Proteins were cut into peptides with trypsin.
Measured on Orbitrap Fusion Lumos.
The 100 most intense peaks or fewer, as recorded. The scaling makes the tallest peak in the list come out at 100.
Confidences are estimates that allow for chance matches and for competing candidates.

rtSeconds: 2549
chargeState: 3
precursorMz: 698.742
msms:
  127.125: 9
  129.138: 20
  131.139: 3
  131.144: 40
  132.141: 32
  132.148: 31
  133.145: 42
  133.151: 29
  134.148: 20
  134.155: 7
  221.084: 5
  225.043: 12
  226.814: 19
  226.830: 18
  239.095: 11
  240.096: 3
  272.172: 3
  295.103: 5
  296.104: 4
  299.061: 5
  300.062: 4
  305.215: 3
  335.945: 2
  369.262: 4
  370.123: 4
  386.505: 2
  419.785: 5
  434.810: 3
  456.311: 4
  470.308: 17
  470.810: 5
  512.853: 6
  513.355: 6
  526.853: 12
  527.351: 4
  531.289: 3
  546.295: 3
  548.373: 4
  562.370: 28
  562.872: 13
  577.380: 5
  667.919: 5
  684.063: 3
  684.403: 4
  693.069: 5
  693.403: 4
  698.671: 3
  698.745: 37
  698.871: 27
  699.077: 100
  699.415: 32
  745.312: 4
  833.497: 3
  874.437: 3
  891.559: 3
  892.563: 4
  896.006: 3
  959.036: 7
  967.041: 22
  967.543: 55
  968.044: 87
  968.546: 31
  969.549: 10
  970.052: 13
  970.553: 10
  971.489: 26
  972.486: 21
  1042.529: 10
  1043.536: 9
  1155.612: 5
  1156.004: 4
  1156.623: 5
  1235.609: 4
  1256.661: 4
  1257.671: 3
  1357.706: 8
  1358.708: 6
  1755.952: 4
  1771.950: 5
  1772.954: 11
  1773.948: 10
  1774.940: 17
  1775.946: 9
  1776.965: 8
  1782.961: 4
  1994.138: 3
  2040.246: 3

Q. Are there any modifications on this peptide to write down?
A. Yes, the peptide has a TMTpro tag on the N-terminus and a TMTpro tag on K1.

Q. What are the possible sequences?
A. [TMTpro]-K[TMTpro]TTLAPNTQTASPR (99%)

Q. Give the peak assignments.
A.
127.125	reporter
129.138	reporter
131.139	reporter
131.144	reporter
132.141	reporter
132.148	reporter
133.145	reporter
133.151	reporter
134.148	reporter
134.155	reporter
272.172	y2
305.215	cleaved tag
369.262	b1(2+)
419.785	b2(2+)
470.308	b3(2+)
470.810	b3(2+) iso1
526.853	b4(2+)
527.351	b4(2+) iso1
531.289	y5
562.370	b5(2+)
562.872	b5(2+) iso1
667.919	b7(2+)
693.069	parent-NH3(3+)
693.403	parent-NH3(3+) iso1
698.745	parent(3+)
874.437	y8
971.489	y9
972.486	y9 iso1
1042.529	y10
1043.536	y10 iso1
1155.612	y11
1156.623	y11 iso1
1256.661	y12
1257.671	y12 iso1
1357.706	y13
1358.708	y13 iso1

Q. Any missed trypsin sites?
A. Count: 1. Location: after K1.

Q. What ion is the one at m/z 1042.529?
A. For m/z 1042.529, the assignment is y10: the last 10 residues (APNTQTASPR), charge 1+.

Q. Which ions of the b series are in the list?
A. b1, b2, b3, b4, b5 and b7.